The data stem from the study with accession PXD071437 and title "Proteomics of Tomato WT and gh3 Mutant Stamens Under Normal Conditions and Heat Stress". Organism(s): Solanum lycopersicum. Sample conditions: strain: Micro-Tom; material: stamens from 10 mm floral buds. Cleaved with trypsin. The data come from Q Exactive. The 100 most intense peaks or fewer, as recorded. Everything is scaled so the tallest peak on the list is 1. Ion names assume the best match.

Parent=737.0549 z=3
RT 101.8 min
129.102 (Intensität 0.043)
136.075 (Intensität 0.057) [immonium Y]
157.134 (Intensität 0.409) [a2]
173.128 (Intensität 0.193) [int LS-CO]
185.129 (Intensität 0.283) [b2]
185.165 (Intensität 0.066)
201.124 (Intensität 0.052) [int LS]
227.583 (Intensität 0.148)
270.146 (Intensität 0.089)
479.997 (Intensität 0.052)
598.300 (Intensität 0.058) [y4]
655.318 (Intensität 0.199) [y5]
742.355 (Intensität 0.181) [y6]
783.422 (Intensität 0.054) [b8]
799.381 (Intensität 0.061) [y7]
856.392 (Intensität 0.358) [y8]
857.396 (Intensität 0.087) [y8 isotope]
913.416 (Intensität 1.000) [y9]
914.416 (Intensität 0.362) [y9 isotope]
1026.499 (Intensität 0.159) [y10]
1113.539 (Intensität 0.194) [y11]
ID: AILDGVDVLSLSLGGGSGPYYR
Conf.: fairly high
Modified residues: none | Theoretical neutral mass: 2208.1426 Da | Explained intensity: 90% | Bonds covered: 10 of 21 | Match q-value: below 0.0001 | From protein: Subtilisin-like protease (LOC101251304, A0A3Q7H8H1) | Location: 294-315 | Neutral mass: 2208.143 Da | Order not fixed by the main ion series: A1-I2, L3-V8, L9-L11, P19-R22